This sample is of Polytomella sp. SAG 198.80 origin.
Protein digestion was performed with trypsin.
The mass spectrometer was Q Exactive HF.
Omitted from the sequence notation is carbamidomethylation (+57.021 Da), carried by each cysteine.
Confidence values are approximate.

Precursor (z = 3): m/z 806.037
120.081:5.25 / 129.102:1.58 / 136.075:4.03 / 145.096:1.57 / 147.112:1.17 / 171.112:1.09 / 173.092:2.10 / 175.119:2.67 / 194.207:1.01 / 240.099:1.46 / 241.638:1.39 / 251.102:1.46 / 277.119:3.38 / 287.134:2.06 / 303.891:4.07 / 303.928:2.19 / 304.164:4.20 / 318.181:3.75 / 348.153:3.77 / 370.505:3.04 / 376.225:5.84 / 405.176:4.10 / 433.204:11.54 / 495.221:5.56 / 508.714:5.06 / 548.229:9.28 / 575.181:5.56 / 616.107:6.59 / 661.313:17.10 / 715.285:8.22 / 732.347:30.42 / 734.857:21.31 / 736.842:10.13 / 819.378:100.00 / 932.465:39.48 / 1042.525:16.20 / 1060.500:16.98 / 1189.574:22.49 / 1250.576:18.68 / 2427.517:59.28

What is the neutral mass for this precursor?
Result 2415.089 Da; calc: (m/z − 1.00728) × 3.

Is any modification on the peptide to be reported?
Nope.

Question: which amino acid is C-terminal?
Arginine, symbol R.

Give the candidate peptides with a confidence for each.
TAYSYFFEAFEQLSALDEER
P(correct): 99%
Alternatives: none

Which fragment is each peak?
[(175.119, "y1+"), (304.164, "y2+"), (433.204, "y3+"), (548.229, "y4+"), (661.313, "y5+"), (732.347, "y6+"), (819.378, "y7+"), (932.465, "y8+"), (1189.574, "y10+"), (173.092, "b2+"), (287.134, "y2-NH3+"), (405.176, "b4-H2O+"), (145.096, "a2+"), (251.102, "int(YS)"), (277.119, "int(FE)"), (348.153, "int(FEA)"), (495.221, "int(FFEA)"), (120.081, "imm(F)"), (136.075, "imm(Y)")]

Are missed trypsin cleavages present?
No, none.